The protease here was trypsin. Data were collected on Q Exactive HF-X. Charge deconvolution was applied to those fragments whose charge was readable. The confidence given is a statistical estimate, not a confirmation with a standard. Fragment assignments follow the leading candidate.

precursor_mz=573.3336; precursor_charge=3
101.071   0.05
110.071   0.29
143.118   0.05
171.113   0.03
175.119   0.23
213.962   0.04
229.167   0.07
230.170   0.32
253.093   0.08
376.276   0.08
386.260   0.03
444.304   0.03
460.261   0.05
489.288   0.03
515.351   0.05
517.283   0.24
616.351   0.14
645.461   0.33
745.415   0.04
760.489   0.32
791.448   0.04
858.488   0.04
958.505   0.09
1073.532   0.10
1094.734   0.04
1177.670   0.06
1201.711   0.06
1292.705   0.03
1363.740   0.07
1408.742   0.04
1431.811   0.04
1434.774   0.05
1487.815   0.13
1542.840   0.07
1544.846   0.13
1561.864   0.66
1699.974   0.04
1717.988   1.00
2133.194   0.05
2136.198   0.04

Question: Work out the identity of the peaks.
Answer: immonium Q 101.071, y1 175.119, tag ion 230.170, a3 489.288, y2-NH3 515.351, b3 517.283, b4 616.351, y3 645.461, y4 760.489, y5-NH3 858.488, b7 958.505, b8 1073.532, y8 1201.711, y10 1431.811, precursor 1717.988

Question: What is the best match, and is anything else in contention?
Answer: [TMT6plex]-GTEVQVDDIK[TMT6plex]R (99%)

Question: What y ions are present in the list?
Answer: y1, y3, y4, y8 and y10.

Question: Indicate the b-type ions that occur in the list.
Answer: b3, b4, b7 and b8.